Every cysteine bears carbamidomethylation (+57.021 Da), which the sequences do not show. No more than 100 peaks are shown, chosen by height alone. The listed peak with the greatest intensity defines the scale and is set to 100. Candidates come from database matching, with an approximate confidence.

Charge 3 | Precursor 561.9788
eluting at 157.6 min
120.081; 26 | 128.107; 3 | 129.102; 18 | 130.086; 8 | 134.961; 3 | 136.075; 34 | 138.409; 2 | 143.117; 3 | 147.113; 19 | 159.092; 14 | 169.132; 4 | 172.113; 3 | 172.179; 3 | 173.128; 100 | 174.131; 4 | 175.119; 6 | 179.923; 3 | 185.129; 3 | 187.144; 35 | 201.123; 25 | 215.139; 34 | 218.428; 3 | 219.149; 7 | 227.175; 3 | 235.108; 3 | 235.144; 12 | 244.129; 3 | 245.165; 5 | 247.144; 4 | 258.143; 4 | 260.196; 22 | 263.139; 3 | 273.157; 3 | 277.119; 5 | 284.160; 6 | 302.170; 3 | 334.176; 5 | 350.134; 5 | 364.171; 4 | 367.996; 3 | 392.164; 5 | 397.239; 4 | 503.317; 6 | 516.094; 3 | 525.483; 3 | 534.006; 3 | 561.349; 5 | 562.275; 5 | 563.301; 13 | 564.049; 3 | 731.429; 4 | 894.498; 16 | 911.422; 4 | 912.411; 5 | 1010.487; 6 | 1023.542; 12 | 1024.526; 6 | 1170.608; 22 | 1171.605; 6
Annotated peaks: y1 +K = 147.113; y2 +L = 260.196; y4 +KD = 503.317; y6 +LD = 731.429; y7 +Y = 894.498; y8 +E = 1023.542; y9 +F = 1170.608; b2 +SL = 201.123; b3 +T = 302.170; y1-H2O = 129.102; y1-NH3 = 130.086; b3-H2O = 284.160; b4-H2O = 397.239; a2 = 173.128; int(LT-CO) = 187.144; int(LT) = 215.139; int(VF-CO) = 219.149; int(DK) = 244.129; int(VF) = 247.144; int(FE) = 277.119; immonium F = 120.081; immonium Y = 136.075; a2 M+1 = 174.131; y9 M+1 = 1171.605
ID: SLTLVFEYLDKDLK, probability 99%
Modified residues: none
Chemical formula: C79H126N16O24
Mass error: +0.9 ppm
Intensity explained: 72%
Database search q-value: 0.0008
Neutral mass: 1682.915 Da
Order not shown by the fragments: S1-L2, L4-V5, L9-D10, K11-D12

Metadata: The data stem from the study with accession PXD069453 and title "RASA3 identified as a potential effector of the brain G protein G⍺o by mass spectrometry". Organism(s): Mus musculus. Conditions of this sample: material: whole brain lysate immunoprecipitate; treatment: anti-Gαo IP, GDP; dose: 100 µM nucleotide; extract: gel plug in-gel tryptic digest. Digestion protease: trypsin. Instrument: Q Exactive Plus; fragmentation: HCD.